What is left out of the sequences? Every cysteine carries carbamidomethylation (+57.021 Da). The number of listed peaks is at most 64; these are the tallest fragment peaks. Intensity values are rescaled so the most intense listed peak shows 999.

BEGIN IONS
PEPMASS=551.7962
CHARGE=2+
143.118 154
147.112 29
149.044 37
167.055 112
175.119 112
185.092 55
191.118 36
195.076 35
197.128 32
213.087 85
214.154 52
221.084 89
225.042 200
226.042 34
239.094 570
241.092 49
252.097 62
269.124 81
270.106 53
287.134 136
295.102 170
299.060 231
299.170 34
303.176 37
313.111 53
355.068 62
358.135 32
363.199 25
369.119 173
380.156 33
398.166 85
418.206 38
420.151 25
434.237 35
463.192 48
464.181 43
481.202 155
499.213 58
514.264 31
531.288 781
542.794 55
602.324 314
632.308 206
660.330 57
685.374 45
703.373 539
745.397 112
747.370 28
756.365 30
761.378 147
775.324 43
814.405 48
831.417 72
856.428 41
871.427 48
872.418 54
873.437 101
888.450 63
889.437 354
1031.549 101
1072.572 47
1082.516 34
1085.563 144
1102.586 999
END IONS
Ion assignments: 175.119 -> y1 | 418.206 -> y3 | 660.330 -> y5 | 761.378 -> y6 | 889.437 -> y7 | 1031.549 -> y8 | 214.154 -> b2 | 287.134 -> y2-17 | 871.427 -> y7-18 | 872.418 -> y7-17 | 197.128 -> b2-17 | 542.794 -> prec-18^2 | 1102.586 -> prec
Sequences that fit:
- AK[Methyl]QTLENER, 85%
- AK[Methyl]QTELNER, 5%
Elemental formula: C45H79N15O17
Calculated mass: 1101.5778 Da
Matched intensity: 28%
Cleavages seen: 6 of 8
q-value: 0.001
Protein: Myosin-9 (MYH9, P35579)
Organism: Homo sapiens
Precursor neutral mass: 1101.578 Da
Order not fixed by the main ion series: L5-E6, N7-E8

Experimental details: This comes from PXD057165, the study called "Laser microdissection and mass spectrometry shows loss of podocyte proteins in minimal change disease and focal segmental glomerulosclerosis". The sample was taken from Homo sapiens. Experimental condition: material: kidney glomeruli (laser-microdissected, FFPE biopsy); clinical group: membranous nephropathy. The peptides come from proteins digested with trypsin. These spectra were measured on Q Exactive.